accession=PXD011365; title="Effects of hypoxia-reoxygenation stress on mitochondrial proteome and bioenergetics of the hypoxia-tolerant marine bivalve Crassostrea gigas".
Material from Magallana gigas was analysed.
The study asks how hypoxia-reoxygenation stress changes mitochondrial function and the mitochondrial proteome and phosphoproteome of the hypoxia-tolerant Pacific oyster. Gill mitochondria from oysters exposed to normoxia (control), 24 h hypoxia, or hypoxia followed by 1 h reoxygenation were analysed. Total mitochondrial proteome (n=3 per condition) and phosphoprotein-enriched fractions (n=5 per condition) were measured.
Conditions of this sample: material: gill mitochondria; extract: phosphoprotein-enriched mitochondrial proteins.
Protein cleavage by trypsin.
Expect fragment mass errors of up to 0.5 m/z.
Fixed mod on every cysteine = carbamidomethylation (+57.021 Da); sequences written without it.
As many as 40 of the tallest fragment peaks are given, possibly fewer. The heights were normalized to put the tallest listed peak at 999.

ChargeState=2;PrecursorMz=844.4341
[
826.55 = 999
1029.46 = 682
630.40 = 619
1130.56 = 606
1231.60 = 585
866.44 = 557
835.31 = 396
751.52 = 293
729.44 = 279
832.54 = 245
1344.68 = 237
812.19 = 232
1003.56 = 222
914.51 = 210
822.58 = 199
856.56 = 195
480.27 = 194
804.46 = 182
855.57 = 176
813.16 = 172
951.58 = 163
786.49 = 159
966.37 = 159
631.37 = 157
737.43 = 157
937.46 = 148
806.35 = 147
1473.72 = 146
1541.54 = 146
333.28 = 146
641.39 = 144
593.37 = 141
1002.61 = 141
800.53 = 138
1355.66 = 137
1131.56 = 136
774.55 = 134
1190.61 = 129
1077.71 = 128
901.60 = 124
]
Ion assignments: 1029.46 [y8], 1130.56 [y9], 1231.60 [y10], 866.44 [y7], 835.31 [precursor-H2O 2+], 751.52 [y6], 1344.68 [y11], 480.27 [y3], 804.46 [b7-H2O], 737.43 [y12 2+], 937.46 [b8], 1473.72 [y12], 333.28 [y2], 641.39 [b6-H2O], 593.37 [y4], 1355.66 [b12], 1131.56 [y9 13C], 1190.61 [b11-H2O]
Shortlist:
#1 TLELTTYDGTLFWK	0.99
PTMs: none
Calculated mass: 1686.8505 Da
Mass error: +1.9 ppm
Intensity explained: 49%
Cleavages seen: 10 of 13
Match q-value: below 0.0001
Order not shown by the fragments: T1-L2, G9-T10, W13-K14